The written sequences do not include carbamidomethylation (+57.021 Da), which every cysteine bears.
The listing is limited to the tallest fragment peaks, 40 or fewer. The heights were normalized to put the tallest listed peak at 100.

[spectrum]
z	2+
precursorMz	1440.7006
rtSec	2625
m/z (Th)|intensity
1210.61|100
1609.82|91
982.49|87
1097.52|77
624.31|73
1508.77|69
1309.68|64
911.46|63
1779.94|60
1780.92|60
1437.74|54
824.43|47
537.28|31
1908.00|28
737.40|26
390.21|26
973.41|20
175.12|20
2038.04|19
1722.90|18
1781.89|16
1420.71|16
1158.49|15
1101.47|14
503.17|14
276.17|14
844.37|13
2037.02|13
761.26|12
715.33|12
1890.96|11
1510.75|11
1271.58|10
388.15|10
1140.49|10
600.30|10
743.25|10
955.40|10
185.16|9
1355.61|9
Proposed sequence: VLSGQDDEEQGLTAQVLDASSLSFNTR (confidence 99%)
Modifications: none | Formula: C120H194N34O48 | Precursor error: +2.8 ppm | Intensity explained: 90% | Species: Homo sapiens | Residues whose order the peaks leave open: V1-D6
Labelled peaks: {"175.12": "y1", "185.16": "a2", "276.17": "y2", "388.15": "int SGQD", "390.21": "y3", "537.28": "y4", "600.30": "b6", "624.31": "y5", "715.33": "b7", "737.40": "y6", "824.43": "y7", "844.37": "b8", "911.46": "y8", "955.40": "b9-H2O", "973.41": "b9", "982.49": "y9", "1097.52": "y10", "1101.47": "b10", "1140.49": "b11-H2O", "1158.49": "b11", "1210.61": "y11", "1271.58": "b12", "1309.68": "y12", "1355.61": "b13-NH3", "1420.71": "y13-NH3", "1437.74": "y13", "1508.77": "y14", "1609.82": "y15", "1722.90": "y16", "1779.94": "y17", "1890.96": "y18-NH3", "1908.00": "y18", "2037.02": "y19", "2038.04": "y19 13C"}

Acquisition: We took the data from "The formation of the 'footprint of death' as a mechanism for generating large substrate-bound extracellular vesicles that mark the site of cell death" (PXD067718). Sample species: Homo sapiens. Sample details: strain: A431; treatment: BH3-mimetic cocktail (ABT-737 plus S63845); dose: 2.5 µM ABT-737, 0.5 µM S63845. Peptides were generated by digestion with trypsin. Peptides were fragmented with HCD and the spectra were recorded on Orbitrap Eclipse.